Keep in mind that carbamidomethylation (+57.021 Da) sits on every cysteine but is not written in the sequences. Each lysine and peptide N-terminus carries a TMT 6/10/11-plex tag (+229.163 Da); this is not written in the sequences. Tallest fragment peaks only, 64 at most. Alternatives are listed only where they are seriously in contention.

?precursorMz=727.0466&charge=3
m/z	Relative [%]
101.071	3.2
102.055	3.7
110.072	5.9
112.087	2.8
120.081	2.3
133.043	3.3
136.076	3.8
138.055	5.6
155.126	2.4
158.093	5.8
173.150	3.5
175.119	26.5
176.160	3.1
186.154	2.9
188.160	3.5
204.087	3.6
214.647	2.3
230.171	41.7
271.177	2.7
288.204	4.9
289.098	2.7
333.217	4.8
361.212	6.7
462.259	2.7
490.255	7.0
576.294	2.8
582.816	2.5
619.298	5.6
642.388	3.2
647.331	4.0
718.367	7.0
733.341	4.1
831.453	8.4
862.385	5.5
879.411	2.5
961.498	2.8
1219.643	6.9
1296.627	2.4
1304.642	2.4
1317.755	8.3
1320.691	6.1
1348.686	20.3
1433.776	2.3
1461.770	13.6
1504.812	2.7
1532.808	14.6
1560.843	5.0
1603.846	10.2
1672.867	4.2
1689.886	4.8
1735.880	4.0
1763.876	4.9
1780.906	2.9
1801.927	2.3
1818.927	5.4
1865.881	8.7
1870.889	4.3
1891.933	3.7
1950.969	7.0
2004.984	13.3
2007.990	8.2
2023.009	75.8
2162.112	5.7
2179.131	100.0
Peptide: MEENEKELAACQLR 99%
Intensity explained: 67%
Bond coverage: 13 of 13
Observed mass: 2178.118 Da
Order not fixed by the main ion series: none
Matched peaks: immonium Q (101.07), immonium E (102.06), immonium R-NH3 (112.09), immonium C(cam) (133.04), y1-NH3 (158.09), y1 (175.12), cleaved tag (230.17), y2-NH3 (271.18), y2 (288.20), a1 (333.22), b1 (361.21), a2 (462.26), b2 (490.26), y4 (576.29), b3 (619.30), y5 (647.33), y6 (718.37), b4 (733.34), y7 (831.45), b5 (862.39), b6 (1219.64), y9 (1317.76), a7 (1320.69), b7 (1348.69), a8 (1433.78), b8 (1461.77), a9 (1504.81), b9 (1532.81), y11 (1560.84), b10 (1603.85), y12-NH3 (1672.87), y12 (1689.89), a11 (1735.88), b11 (1763.88), y13 (1818.93), b12 (1891.93), p (2179.13)

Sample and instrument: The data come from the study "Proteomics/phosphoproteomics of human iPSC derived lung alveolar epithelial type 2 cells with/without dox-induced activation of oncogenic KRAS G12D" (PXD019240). This one is from Homo sapiens. Experimental condition: strain: iPSC line with NKX2-1 GFP and SFTPC tdTomato reporters; material: iPSC-derived alveolar epithelial type 2 cells; genotype: doxycycline-inducible KRAS G12D in AAVS1; extract: whole proteome; tmt mix: doxycycline vs vehicle. Proteins were subjected to digestion with trypsin. Instrument of acquisition: Q Exactive HF-X. The peak lists were processed by MaxQuant, which moves fragments of known charge to their 1+ m/z.